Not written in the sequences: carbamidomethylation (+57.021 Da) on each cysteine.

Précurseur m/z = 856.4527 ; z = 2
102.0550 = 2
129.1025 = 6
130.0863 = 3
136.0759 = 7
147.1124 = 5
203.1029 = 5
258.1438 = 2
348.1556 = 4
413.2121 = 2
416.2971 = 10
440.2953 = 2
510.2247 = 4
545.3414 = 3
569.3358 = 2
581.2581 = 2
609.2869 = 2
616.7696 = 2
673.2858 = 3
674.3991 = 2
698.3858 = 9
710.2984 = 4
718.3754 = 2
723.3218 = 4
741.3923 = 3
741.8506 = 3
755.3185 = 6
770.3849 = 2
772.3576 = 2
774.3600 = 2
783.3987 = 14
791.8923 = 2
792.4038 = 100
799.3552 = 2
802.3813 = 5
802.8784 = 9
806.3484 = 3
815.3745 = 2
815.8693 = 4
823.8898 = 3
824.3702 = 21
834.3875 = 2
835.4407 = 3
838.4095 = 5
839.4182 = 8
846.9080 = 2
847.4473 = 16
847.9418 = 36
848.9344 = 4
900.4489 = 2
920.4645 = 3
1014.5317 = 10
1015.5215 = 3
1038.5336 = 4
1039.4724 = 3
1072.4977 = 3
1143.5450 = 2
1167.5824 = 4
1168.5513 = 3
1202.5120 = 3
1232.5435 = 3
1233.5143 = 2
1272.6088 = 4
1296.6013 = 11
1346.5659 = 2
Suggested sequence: ALVREEPNEEELRK
Conf.: confident
Modifications: none
Monoisotopic mass: 1710.8901 Da
Error: +0.5 ppm
Share of listed intensity explained: 36%
Bonds covered: 7 of 13
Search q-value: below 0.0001
Taxon: Bacteroides intestinalis
Neutral mass: 1710.891 Da
Order not fixed by the main ion series: A1-R4, P7-E9, L12-R13
Marked peaks:
m/z 847.9418: p-17^2
m/z 847.4473: p-18^2
m/z 783.3987: b13^2
m/z 1296.6013: b11
m/z 1014.5317: y8
m/z 416.2971: y3
m/z 698.3858: b6
m/z 129.1025: y1-18
m/z 147.1124: y1
m/z 1167.5824: b10
m/z 1038.5336: b9
m/z 1272.6088: y10
m/z 545.3414: y4
m/z 130.0863: y1-17
m/z 569.3358: b5
m/z 1143.5450: y9
m/z 900.4489: y7-17
m/z 102.0550: E immonium
m/z 440.2953: b4

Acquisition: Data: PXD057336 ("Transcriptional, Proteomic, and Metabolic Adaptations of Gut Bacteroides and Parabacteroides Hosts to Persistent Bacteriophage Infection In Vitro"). Peptides were generated by digestion with trypsin. MS2 spectra: HCD, acquired on Orbitrap Exploris 480.